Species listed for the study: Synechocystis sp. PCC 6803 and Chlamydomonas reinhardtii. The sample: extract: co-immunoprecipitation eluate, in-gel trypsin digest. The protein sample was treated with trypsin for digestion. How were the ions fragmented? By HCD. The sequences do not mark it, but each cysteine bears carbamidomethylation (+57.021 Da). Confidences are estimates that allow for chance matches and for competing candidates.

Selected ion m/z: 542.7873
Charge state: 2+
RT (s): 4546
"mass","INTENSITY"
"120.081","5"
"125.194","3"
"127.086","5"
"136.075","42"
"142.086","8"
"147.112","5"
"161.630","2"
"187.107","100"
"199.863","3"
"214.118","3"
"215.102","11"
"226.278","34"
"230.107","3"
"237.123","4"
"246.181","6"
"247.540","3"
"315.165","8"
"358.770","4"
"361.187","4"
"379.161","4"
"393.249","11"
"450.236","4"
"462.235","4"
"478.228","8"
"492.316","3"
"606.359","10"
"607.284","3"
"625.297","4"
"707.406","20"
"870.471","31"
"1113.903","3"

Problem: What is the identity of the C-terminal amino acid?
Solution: That is lysine (K).

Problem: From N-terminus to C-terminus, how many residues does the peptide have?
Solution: Residues: 9.

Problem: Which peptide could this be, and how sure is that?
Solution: DVYTNVFVK
Assignment confidence: 99%

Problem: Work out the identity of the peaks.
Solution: a2 187.107; immonium Y 136.075; y7 870.471; y6 707.406; y3 393.249; b2 215.102; y5 606.359; int VYTN 478.228; int TNV 315.165; y2 246.181; y1 147.112; immonium F 120.081; int YTN 379.161; int NVF 361.187; int TNVF 462.235; y4 492.316; int NV 214.118

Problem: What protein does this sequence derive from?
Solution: Polyadenylate-binding protein (CHLRE_01g039300v5, A0A2K3E7A5, Chlamydomonas reinhardtii), residues 200 to 208.